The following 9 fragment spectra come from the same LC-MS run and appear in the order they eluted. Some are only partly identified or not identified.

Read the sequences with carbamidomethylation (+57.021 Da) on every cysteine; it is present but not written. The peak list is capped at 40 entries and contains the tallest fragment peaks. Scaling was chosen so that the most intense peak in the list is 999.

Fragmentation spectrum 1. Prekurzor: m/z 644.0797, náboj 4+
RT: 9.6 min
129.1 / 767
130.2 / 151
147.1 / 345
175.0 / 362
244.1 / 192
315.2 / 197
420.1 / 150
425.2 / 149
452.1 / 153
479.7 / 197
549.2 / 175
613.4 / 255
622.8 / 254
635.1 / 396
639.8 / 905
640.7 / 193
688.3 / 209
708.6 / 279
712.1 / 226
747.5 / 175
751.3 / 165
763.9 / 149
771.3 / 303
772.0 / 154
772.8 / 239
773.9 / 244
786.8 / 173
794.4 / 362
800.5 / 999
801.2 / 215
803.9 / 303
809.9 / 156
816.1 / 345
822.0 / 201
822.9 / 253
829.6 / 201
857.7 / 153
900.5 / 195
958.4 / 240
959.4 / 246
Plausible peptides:
#1 KSADKEN[Deamidated]GVVEEEAKPSTETKPAK 0.75
Peak assignments:
129.1  y1-H2O
147.1  y1
315.2  y3
425.2  y4-H2O
479.7  y9(2+)
639.8  prec-H2O(4+)
708.6  y13(2+) or b13(2+)
763.9  y14-H2O(2+)
772.8  y14(2+)
786.8  y22(3+)
809.9  b23(3+) or y23-H2O(3+)
816.1  y23(3+)
822.9  y15(2+)
900.5  b17(2+) or y17(2+)
958.4  y9

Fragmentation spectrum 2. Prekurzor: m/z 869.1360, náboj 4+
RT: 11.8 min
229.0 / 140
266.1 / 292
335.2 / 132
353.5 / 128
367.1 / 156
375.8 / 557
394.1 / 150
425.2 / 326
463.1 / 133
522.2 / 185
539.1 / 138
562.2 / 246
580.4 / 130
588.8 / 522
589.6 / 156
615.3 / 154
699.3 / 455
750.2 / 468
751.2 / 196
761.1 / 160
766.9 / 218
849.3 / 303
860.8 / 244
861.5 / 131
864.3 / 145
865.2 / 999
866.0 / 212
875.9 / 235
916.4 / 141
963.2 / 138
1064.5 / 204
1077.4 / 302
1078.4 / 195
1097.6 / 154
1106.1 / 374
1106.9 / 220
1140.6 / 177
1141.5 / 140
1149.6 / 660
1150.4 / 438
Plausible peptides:
#1 HQQQNNVGGNVSGGAGHSN[Deamidated]GNNDENTWHVQTSK 0.55
#2 HQQQNNVGGNVSGGAGHSNGNN[Deamidated]DENTWHVQTSK 0.15
#3 HQQQNNVGGNVSGGAGHSNGN[Deamidated]NDENTWHVQTSK 0.15
#4 HQQQNNVGGNVSGGAGHSNGNNDEN[Deamidated]TWHVQTSK 0.05
These differ only in where the modification sits.
Peak assignments (top candidate):
266.1  b2
335.2  y3
375.8  b6(2+)
394.1  b3
425.2  b7(2+)
463.1  y4
522.2  b4
539.1  b10(2+)
562.2  y5
588.8  b11(2+)
615.3  y10(2+)
699.3  y6
750.2  b6
751.2  b6+i
766.9  y22(3+)
849.3  b7
875.9  y26(3+)
916.4  y16(2+)
1077.4  b10 or y20(2+)
1106.1  y21(2+)
1140.6  y22-H2O(2+)
1149.6  y22(2+)

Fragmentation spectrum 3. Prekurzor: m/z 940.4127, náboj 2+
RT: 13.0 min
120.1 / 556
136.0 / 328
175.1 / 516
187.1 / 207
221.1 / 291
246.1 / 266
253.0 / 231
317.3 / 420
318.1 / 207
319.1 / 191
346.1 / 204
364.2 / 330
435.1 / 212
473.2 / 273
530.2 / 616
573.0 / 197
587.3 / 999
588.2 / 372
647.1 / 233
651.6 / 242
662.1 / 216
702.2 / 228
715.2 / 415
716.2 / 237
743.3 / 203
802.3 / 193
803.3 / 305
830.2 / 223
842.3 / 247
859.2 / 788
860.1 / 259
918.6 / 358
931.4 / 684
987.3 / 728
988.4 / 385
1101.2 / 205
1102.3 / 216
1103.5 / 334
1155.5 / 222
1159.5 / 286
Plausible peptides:
#1 FTDADGNGN[Deamidated]GAGSQGGGVAAR 0.85
#2 FTDADGNGNGAGSQ[Deamidated]GGGVAAR 0.05
These differ only in where the modification sits.
Molecular formula: C74H114N26O32
Monoisotopic mass: 1878.8092 Da
Residues the ladder does not order: F1-D3, D5-N7, G8-N9, G10-A11, G17-V18
Peak assignments (top candidate):
175.1  y1
221.1  a2
246.1  y2
317.3  y3
346.1  b3-H2O
364.2  b3
435.1  b4
473.2  y5
530.2  y6
587.3  y7
588.2  y7+i
715.2  y8
716.2  y8+i
802.3  y9
842.3  y10-NH3
859.2  y10
860.1  y10+i
931.4  prec-H2O(2+)
987.3  y12
988.4  y12+i
1159.5  y14

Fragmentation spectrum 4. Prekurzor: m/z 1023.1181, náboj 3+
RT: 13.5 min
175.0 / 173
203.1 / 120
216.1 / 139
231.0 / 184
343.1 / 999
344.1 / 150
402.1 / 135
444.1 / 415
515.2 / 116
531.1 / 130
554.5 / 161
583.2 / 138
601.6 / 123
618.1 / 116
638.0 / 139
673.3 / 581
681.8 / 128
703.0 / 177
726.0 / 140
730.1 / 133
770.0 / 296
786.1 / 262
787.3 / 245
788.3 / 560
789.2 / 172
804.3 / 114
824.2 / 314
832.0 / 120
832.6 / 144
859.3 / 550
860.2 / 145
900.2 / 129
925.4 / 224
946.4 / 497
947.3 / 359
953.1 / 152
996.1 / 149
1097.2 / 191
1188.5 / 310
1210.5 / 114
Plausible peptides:
#1 TEADNTTAANSGGGGVGSGTSSGGGASAN[Deamidated]GTATPAR 0.40
Peak assignments:
175.0  y1
203.1  a2
231.0  b2
343.1  y3
444.1  y4
515.2  y5
531.1  b5
673.3  y7
681.8  y16(2+)
788.3  y8
789.2  y8+i
804.3  b8 or y19(2+)
832.6  y20(2+)
859.3  y9
860.2  y9+i
946.4  y10
947.3  y10+i
1097.2  y27(2+)
1188.5  y14

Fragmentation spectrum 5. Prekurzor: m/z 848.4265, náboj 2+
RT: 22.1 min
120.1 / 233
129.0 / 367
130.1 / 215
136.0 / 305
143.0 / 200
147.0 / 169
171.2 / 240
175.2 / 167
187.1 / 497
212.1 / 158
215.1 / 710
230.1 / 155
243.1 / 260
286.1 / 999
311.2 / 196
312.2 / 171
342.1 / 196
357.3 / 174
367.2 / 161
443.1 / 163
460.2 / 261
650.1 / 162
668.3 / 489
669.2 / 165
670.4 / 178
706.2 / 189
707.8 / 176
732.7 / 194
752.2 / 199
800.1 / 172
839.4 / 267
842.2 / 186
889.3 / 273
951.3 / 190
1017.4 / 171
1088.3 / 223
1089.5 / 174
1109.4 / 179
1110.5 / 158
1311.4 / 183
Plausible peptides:
#1 TLAVN[Deamidated]SGYDAQDTIVK 0.85
Molecular formula: C73H118N18O28
Monoisotopic mass: 1694.8363 Da
Residues the ladder does not order: T1-L2, N5-S6, G7-Y8, D9-D12, T13-V15
Peak assignments:
129.0  y1-H2O
136.0  imm Y
147.0  y1
187.1  a2
215.1  b2
286.1  b3
342.1  y3-NH3
357.3  a4
367.2  b4-H2O
443.1  y4-NH3
460.2  y4
839.4  prec-H2O(2+)
889.3  y8
1109.4  y10
1110.5  y10+i
1311.4  y12

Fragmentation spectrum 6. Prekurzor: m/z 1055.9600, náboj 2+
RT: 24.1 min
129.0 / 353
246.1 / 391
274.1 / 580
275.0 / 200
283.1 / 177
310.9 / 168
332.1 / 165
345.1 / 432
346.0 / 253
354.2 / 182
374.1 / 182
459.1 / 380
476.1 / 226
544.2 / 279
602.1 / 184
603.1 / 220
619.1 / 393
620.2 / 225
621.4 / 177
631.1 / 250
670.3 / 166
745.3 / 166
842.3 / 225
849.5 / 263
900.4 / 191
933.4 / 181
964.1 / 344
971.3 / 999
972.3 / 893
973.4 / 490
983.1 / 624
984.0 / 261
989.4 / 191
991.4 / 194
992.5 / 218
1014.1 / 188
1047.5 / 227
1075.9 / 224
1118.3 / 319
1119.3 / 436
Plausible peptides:
#1 CLANCPLYFPEN[Deamidated]SPDGQK 0.50
#2 CLANCPLYFPENSPDGQK selected as M+1 0.05
#3 CLAN[Deamidated]CPLYFPENSPDGQK 0.05
Peak assignments (top candidate):
129.0  y1-H2O
246.1  a2
274.1  b2
332.1  y3
345.1  b3
459.1  b4
544.2  y5
602.1  b5-NH3
619.1  b5
631.1  y6
972.3  y9
973.4  y9+i
992.5  b8
1119.3  y10

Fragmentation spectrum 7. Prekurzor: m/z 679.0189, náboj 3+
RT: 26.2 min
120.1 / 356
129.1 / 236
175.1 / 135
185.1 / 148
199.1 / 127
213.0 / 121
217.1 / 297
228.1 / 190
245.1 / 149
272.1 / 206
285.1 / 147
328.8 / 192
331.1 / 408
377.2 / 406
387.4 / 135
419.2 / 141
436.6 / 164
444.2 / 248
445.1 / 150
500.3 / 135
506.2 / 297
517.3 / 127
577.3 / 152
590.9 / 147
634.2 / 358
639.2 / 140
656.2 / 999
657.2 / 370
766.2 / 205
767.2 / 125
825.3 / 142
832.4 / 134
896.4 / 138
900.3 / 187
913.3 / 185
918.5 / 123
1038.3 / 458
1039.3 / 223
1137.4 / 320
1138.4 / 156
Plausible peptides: no confident match

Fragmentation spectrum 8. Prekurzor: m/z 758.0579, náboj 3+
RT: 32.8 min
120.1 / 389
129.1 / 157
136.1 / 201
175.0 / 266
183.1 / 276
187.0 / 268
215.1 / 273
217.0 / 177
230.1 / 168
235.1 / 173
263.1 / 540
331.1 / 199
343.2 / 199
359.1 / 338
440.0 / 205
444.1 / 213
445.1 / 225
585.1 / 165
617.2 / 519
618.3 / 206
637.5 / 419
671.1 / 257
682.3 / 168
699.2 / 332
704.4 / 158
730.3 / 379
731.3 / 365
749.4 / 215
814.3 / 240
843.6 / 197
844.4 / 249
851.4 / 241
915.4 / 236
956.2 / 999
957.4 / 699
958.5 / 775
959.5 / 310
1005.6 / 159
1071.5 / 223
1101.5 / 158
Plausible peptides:
#1 FDVPINDIEKWTN[Deamidated]NLLPSR 0.85
#2 FDVPINDIEKWTNN[Deamidated]LLPSR 0.15
These differ only in where the modification sits.
Molecular formula: C103H158N26O32
Monoisotopic mass: 2271.1535 Da
Residues the ladder does not order: F1-D2, N6-K10, P17-S18
Peak assignments (top candidate):
120.1  imm F
175.0  y1
230.1  b4(2+)
235.1  a2
263.1  b2
359.1  y3
637.5  y16(3+)
682.3  y6-NH3
699.2  y6
730.3  b12(2+)
814.3  y7
844.4  b14(2+)
851.4  y14(2+)
915.4  y8
956.2  y16(2+)
1005.6  y17(2+)
1101.5  y9

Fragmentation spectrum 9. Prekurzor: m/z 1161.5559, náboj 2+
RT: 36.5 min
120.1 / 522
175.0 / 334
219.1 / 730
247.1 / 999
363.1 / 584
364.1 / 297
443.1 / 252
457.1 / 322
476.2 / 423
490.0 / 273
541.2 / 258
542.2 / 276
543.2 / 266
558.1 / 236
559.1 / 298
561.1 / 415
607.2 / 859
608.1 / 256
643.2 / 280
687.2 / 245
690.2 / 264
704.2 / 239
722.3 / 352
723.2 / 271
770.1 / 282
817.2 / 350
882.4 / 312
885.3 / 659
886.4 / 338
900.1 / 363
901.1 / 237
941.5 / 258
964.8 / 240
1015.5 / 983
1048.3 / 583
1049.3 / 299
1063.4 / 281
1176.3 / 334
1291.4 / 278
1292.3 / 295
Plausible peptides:
#1 FVLSNQ[Deamidated]DLIDQYYDMLSTR 0.40
#2 FVLSNQDLIDQYYDMLSTR selected as M+1 0.30
#3 FVLSN[Deamidated]QDLIDQYYDMLSTR 0.25
Peak assignments (top candidate):
175.0  y1
219.1  a2
247.1  b2
363.1  y3
476.2  y4
561.1  b5
607.2  y5
608.1  y5+i
690.2  b6
704.2  y6-H2O
722.3  y6
817.2  y13(2+)
885.3  y7
886.4  y7+i
1048.3  y8
1049.3  y8+i
1176.3  y9
1291.4  y10

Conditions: Organisms in this study: Drosophila melanogaster and Homo sapiens. Proteolytic enzyme: trypsin. Tandem mass spectra were obtained on Orbitrap Fusion. Expect fragment mass errors of up to 0.5 m/z.